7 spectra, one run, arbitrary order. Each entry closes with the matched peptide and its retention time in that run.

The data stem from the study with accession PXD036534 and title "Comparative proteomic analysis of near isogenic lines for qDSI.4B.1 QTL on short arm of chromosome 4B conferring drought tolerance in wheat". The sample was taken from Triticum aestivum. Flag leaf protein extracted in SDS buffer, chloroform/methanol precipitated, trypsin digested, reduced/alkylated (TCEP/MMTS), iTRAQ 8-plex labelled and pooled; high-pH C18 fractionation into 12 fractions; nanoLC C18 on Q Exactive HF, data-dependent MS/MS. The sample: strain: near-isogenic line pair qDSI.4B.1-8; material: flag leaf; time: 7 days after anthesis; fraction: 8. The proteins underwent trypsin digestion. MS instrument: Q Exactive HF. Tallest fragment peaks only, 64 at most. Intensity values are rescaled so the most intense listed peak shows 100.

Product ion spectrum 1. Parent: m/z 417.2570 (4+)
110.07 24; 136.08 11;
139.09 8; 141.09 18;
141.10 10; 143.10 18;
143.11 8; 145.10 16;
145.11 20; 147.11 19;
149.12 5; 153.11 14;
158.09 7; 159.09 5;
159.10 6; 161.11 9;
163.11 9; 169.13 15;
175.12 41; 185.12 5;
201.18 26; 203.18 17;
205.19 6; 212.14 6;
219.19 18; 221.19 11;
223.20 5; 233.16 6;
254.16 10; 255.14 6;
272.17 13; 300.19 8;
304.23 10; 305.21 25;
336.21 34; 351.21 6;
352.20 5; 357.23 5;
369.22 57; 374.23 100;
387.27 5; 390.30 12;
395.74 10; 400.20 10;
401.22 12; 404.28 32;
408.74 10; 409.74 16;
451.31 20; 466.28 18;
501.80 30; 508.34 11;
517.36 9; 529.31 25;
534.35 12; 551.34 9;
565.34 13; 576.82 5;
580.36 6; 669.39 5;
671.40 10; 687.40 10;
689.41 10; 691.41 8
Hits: {"TK(itraq8)HFLAVPVPPR": "almost certain, 99%"}
Peak labels: 110.07 imm H, 158.09 y1-NH3+, 175.12 y1+, 185.12 y3++, 254.16 y2-H2O+, 255.14 y2-NH3+, 272.17 y2+, 305.21 intact tag, 336.21 b3++, 351.21 y3-H2O+, 352.20 y3-NH3+, 369.22 y3+, 409.74 b4++, 466.28 b5++, 501.80 b6++, 534.35 b2+, 551.34 b7++, 565.34 y5+, 671.40 b3+, 689.41 b10-NH3++
RT (min): 36.9

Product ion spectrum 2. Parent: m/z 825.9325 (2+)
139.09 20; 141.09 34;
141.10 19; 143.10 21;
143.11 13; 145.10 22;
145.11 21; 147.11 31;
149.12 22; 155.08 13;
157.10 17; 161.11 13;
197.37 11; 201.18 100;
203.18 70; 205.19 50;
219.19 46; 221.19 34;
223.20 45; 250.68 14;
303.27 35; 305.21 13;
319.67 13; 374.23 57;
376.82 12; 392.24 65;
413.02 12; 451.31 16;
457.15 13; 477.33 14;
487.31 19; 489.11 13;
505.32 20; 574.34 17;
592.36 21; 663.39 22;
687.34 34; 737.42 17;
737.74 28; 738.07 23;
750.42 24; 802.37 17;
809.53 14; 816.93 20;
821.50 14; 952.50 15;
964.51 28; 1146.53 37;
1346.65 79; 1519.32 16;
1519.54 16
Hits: {"(itraq8)-SISASVDC(mmts)SK(itraq8)": "almost certain, 99%"}
Peak labels: 305.21 intact tag, 392.24 b1+, 451.31 y1+, 477.33 a2+, 487.31 b2-H2O+, 505.32 b2+, 574.34 b3-H2O+, 592.36 b3+, 663.39 b4+, 687.34 y3+, 750.42 b5+, 802.37 y4+, 816.93 p-H2O++, 964.51 b7+, 1146.53 y8+
RT (min): 36.5

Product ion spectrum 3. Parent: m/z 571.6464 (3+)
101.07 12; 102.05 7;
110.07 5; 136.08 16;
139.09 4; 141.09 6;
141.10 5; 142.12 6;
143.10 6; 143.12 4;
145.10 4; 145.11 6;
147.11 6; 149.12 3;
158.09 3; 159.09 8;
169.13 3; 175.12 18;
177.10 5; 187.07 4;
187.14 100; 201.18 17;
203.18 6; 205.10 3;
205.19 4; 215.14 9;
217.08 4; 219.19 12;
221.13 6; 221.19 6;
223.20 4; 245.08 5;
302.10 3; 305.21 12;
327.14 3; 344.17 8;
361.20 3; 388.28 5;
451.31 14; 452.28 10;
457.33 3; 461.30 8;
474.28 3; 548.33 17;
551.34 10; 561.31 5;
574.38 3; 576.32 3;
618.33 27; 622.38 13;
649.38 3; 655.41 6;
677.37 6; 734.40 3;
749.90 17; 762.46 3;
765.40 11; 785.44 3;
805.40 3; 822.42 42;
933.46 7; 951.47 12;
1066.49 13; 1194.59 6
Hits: {"TIK(itraq8)DEGFGSLWR": "almost certain, 99%"}
Peak labels: 102.05 imm E, 158.09 y1-NH3+, 159.09 imm W, 175.12 y1+, 177.10 int(GF-CO), 187.07 int(EG), 187.14 a2+, 205.10 int(GF), 215.14 b2+, 217.08 int(DE-CO), 245.08 int(DE), 302.10 int(DEG), 305.21 intact tag, 344.17 y2-NH3+, 361.20 y2+, 474.28 y3+, 548.33 int(K(itraq8)D), 561.31 y4+, 618.33 y5+, 677.37 int(K(itraq8)DE), 734.40 int(K(itraq8)DEG), 749.90 y10++, 762.46 b4+, 765.40 y6+, 805.40 y7-NH3+, 822.42 y7+, 933.46 y8-H2O+, 951.47 y8+, 1066.49 y9+
RT (min): 51.2

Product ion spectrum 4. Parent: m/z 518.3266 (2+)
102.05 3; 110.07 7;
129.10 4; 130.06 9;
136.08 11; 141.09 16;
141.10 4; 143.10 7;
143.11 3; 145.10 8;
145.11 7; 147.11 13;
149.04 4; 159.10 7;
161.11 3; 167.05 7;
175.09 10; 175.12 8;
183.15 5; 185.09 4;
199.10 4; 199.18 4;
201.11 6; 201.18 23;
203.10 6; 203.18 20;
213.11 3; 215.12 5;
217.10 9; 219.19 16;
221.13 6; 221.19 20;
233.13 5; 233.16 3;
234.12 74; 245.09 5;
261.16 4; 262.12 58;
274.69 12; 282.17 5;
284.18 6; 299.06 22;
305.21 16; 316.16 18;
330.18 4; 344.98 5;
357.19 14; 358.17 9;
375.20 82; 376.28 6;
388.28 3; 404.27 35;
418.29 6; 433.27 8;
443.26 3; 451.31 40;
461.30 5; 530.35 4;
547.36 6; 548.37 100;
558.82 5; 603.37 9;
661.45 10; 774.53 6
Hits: {"FGGLIPK(itraq8)": "highly likely, 90%"}
Peak labels: 234.12 a3+, 262.12 b3+, 357.19 b4-H2O+, 375.20 b4+, 451.31 y1+, 530.35 y2-H2O+, 548.37 y2+, 661.45 y3+, 774.53 y4+
RT (min): 43.7

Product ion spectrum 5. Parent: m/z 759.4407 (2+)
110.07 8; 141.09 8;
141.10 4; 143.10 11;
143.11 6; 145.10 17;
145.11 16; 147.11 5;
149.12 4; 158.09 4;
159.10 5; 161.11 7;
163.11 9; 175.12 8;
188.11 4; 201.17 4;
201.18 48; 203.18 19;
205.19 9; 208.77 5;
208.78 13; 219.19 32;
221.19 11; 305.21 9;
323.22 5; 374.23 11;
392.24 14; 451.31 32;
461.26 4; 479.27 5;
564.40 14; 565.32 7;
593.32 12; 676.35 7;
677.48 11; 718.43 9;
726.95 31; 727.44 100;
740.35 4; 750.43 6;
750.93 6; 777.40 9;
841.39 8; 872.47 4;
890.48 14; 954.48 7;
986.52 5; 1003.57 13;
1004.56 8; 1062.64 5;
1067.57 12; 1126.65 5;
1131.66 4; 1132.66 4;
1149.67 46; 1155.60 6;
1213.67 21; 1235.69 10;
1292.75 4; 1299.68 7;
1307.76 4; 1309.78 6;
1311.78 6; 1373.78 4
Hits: {"(itraq8)-SSNM(ox)TLLK(itraq8)": "almost certain, 99%"}
Peak labels: 305.21 intact tag, 392.24 b1+, 451.31 y1+, 461.26 b2-H2O+, 479.27 b2+, 564.40 y2+, 565.32 a3+, 593.32 b3+, 676.35 b4-CH4SO+, 677.48 y3+, 727.44 p-CH4SO++, 740.35 b4+, 750.43 p-H2O++, 750.93 p-NH3++, 777.40 b5-CH4SO+, 841.39 b5+, 890.48 b6-CH4SO+, 954.48 b6+, 1003.57 b7-CH4SO+, 1062.64 y7-CH4SO+, 1067.57 b7+, 1126.65 y7+
RT (min): 24.6

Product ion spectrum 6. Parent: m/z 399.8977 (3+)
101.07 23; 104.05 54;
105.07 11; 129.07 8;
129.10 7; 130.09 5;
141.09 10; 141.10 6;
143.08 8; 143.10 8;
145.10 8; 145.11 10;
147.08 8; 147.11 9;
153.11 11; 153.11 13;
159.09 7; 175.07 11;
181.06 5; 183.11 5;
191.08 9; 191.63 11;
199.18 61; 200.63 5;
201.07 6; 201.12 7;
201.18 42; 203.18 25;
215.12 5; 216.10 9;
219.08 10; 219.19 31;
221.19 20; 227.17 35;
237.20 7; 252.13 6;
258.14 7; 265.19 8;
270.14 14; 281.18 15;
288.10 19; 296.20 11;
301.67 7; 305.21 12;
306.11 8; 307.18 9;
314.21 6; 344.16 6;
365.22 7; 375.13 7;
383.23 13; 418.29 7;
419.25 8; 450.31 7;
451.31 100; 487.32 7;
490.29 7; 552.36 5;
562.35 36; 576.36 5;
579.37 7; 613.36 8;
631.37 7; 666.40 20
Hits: {"ILSSMSQK(itraq8)": "almost certain, 98%"}
Peak labels: 101.07 imm Q, 104.05 imm M, 199.18 a2+, 227.17 b2+, 288.10 int(SSM-H2O), 296.20 b3-H2O+, 305.21 intact tag, 306.11 int(SSM), 314.21 b3+, 383.23 b4-H2O+, 451.31 y1+, 562.35 y2-NH3+, 579.37 y2+, 666.40 y3+
RT (min): 23.2

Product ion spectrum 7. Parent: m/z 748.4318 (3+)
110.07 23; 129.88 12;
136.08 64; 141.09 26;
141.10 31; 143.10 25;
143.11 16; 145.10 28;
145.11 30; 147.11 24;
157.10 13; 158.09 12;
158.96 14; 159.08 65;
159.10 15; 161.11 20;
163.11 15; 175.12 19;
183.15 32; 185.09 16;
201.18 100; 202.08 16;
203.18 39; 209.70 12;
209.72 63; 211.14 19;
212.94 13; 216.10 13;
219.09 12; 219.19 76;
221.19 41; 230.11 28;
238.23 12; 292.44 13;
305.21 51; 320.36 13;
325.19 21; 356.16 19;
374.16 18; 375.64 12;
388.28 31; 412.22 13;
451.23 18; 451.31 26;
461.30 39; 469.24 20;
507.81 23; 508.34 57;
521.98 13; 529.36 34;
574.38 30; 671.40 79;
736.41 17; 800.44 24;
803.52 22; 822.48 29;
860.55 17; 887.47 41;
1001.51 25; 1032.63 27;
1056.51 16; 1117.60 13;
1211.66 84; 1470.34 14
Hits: {"TGAGSLLK(itraq8)PLNSEYGK(itraq8)": "almost certain, 99%"}
Peak labels: 136.08 imm Y, 159.08 b2+, 216.10 int(AGS), 230.11 b3+, 305.21 intact tag, 325.19 int(PLN), 356.16 b5-H2O+, 374.16 b5+, 412.22 int(PLNS), 451.31 y1+, 469.24 b6-H2O+, 507.81 b8-H2O++, 508.34 y2+, 671.40 y3+, 800.44 y4+, 822.48 y9++, 887.47 y5+, 1001.51 y6+, 1032.63 b8+, 1211.66 y8+
RT (min): 43.6